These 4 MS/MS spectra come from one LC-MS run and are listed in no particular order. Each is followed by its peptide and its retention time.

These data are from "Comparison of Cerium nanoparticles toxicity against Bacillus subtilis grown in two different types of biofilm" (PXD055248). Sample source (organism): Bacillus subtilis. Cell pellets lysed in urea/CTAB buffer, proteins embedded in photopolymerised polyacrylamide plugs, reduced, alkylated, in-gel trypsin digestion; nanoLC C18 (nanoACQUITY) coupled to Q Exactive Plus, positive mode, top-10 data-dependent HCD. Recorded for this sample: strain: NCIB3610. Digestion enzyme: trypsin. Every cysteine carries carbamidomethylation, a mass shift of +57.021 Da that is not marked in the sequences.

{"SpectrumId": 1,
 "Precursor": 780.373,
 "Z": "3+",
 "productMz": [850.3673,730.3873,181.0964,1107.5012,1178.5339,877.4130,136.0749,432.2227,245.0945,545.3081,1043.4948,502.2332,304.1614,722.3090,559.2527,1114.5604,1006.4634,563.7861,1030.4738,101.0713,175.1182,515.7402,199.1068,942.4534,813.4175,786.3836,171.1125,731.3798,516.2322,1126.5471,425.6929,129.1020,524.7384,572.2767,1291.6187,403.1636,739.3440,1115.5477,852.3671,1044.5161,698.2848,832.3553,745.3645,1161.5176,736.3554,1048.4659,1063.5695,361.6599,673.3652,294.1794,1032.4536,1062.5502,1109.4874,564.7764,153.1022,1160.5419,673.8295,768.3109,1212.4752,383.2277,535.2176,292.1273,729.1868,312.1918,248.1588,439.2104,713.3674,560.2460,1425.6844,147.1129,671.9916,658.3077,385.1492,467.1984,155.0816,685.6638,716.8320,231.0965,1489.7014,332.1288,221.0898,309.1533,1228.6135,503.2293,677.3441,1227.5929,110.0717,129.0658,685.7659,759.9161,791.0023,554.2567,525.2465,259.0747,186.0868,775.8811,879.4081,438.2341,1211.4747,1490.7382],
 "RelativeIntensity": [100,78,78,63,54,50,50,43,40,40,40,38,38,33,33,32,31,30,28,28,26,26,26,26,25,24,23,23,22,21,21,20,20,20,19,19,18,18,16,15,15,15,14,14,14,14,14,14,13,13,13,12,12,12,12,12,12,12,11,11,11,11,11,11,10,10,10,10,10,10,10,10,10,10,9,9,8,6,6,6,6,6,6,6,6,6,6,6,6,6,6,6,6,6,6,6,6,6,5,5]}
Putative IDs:
- M[Oxidation]PSAVGYQPTLATEM[Oxidation]GQLQER (99%)
Ions assigned: 101.07 -> imm(Q); 136.07 -> imm(Y); 171.11 -> internal AV; 175.12 -> y1; 181.10 -> b2-CH4SO; 186.09 -> internal GQ; 199.11 -> internal PT; 221.09 -> internal GY; 231.10 -> internal TE; 245.09 -> b2; 292.13 -> internal YQ; 294.18 -> internal PTL-H2O; 304.16 -> y2; 312.19 -> internal PTL; 332.13 -> b3; 383.23 -> internal PTLA; 385.15 -> b4-H2O; 403.16 -> b4; 432.22 -> y3; 438.23 -> b5-CH4SO; 439.21 -> y7 2+; 502.23 -> b5; 545.31 -> y4; 554.26 -> y9 2+; 559.25 -> b6; 673.37 -> y5; 713.37 -> y6-NH3; 722.31 -> b7; 730.39 -> y6; 736.36 -> y13-H2O 2+; 745.36 -> y13 2+; 813.42 -> y7-CH4SO; 832.36 -> b8-H2O; 850.37 -> b8; 877.41 -> y7; 1006.46 -> y8; 1030.47 -> b10-H2O; 1048.47 -> b10; 1107.50 -> y9; 1160.54 -> y10-H2O; 1161.52 -> y10-NH3; 1178.53 -> y10; 1291.62 -> y11
Recorded at 31.9 min

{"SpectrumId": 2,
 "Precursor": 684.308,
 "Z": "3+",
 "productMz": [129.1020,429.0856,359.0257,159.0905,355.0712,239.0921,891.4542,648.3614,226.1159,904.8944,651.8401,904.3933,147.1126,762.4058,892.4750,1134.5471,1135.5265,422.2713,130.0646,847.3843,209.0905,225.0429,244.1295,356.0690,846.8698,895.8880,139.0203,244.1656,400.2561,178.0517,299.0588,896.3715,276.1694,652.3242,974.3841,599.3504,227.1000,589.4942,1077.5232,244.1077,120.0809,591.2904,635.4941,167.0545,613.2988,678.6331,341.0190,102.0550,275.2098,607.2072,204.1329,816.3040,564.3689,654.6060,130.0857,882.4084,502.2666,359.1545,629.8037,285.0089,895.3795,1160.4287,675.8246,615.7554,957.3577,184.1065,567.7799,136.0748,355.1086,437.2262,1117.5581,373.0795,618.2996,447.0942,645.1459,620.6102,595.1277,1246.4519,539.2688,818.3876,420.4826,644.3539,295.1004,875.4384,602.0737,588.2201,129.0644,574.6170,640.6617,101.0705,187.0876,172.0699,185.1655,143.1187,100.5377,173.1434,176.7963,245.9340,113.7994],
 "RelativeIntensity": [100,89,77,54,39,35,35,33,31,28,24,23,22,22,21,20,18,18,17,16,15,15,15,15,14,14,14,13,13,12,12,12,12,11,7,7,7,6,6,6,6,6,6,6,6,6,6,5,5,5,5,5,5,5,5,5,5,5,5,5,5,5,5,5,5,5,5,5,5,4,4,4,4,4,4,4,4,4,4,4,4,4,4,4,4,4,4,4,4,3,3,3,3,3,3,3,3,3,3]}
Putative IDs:
- DKDGGNNDTGWENPEFKK (99%)
Ions assigned: 102.06 -> imm(E); 120.08 -> imm(F); 129.10 -> y1-H2O; 130.09 -> y1-NH3; 147.11 -> y1; 159.09 -> imm(W); 226.12 -> b2-H2O; 227.10 -> b2-NH3; 244.13 -> b2; 275.21 -> y2; 359.15 -> b3; 422.27 -> y3; 437.23 -> y7-H2O 2+; 502.27 -> internal PEFK; 539.27 -> y8 2+; 567.78 -> y9 2+; 618.30 -> y10 2+; 648.36 -> y5; 675.82 -> y11 2+; 678.63 -> precursor-NH3 3+; 762.41 -> y6; 816.30 -> b8; 818.39 -> y14 2+; 846.87 -> y15 2+; 891.45 -> y7; 895.38 -> y16-H2O 2+; 895.89 -> y16-NH3 2+; 904.39 -> y16 2+; 904.89 -> y16 2+ iso1; 957.36 -> b10-NH3; 974.38 -> b10; 1077.52 -> y8; 1134.55 -> y9
Recorded at 19.7 min

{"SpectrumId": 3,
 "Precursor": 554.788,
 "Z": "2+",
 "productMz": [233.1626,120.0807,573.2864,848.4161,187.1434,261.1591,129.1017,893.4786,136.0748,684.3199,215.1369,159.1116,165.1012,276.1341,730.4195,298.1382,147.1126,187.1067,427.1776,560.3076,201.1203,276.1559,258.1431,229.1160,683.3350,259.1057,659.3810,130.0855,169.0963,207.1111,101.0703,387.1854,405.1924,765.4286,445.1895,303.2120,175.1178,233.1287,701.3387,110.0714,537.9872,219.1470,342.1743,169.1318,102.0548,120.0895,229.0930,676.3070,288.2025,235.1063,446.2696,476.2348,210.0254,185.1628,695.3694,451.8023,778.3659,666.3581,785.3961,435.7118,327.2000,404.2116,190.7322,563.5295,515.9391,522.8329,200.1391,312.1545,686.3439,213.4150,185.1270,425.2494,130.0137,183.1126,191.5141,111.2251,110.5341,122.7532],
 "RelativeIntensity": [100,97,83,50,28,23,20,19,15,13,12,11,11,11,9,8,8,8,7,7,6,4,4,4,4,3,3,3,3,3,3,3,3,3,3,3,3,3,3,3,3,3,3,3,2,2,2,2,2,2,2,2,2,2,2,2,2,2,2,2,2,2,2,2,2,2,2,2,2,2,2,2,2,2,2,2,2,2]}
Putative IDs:
- FIFQPAEEK (99%)
Ions assigned: 101.07 -> imm(Q); 102.05 -> imm(E); 120.08 -> imm(F); 129.10 -> y1-H2O; 130.09 -> y1-NH3; 147.11 -> y1; 169.10 -> internal PA; 233.16 -> a2; 258.14 -> y2-H2O; 261.16 -> b2; 276.13 -> internal FQ; 276.16 -> y2; 298.14 -> internal PAE; 342.17 -> y6-H2O 2+; 387.19 -> y3-H2O; 405.19 -> y3; 476.23 -> y4; 573.29 -> y5; 683.34 -> y6-H2O; 684.32 -> y6-NH3; 701.34 -> y6; 848.42 -> y7
Recorded at 32.2 min

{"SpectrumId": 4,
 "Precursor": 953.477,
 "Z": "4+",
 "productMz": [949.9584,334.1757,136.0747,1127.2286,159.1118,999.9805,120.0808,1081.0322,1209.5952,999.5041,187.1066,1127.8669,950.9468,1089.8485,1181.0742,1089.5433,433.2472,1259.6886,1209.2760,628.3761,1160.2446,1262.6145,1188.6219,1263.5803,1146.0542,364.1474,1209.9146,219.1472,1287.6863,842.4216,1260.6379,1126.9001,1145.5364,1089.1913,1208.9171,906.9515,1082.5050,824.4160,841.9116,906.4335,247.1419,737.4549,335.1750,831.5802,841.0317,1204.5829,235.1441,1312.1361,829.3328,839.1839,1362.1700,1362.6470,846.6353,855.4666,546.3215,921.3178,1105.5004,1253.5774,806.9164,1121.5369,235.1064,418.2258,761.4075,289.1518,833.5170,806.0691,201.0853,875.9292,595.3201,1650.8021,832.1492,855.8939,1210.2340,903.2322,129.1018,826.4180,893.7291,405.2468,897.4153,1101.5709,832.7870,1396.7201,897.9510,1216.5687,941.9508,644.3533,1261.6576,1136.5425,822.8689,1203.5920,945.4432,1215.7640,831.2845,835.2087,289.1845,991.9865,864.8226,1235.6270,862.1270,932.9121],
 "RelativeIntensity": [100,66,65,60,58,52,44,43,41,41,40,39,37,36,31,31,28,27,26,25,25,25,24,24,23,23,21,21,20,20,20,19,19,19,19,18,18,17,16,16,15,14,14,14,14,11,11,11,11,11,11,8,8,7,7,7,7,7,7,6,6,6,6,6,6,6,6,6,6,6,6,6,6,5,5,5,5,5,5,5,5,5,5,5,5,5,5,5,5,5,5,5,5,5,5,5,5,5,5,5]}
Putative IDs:
- SVFVLDENGKVVYAEYVSEATNHPNYEKPIEAAK (99%)
Ions assigned: 120.08 -> imm(F); 129.10 -> y1-H2O; 136.07 -> imm(Y); 159.11 -> a2; 187.11 -> b2; 201.09 -> internal AE; 219.15 -> internal VF-CO; 235.11 -> internal YA; 247.14 -> internal VF; 289.18 -> y3; 334.18 -> b3; 364.15 -> internal YAE; 405.25 -> a4; 418.23 -> y4; 433.25 -> b4; 546.32 -> b5; 628.38 -> y6; 644.35 -> b12 2+; 761.41 -> b14 2+; 897.95 -> y16-NH3 2+; 906.43 -> y16 2+; 906.95 -> y32 4+; 949.96 -> y17 2+; 991.99 -> b18-NH3 2+; 999.50 -> y18 2+; 1081.03 -> y19 2+; 1089.19 -> y29 3+; 1089.54 -> b10; 1126.90 -> y30 3+; 1127.23 -> y30 3+ iso1; 1136.54 -> y20-H2O 2+; 1145.54 -> y20 2+; 1181.07 -> y21 2+; 1188.62 -> b11; 1208.92 -> y32 3+; 1253.58 -> y22-H2O 2+; 1262.61 -> y22 2+; 1287.69 -> b12; 1312.14 -> y23 2+; 1396.72 -> y12
Recorded at 45.7 min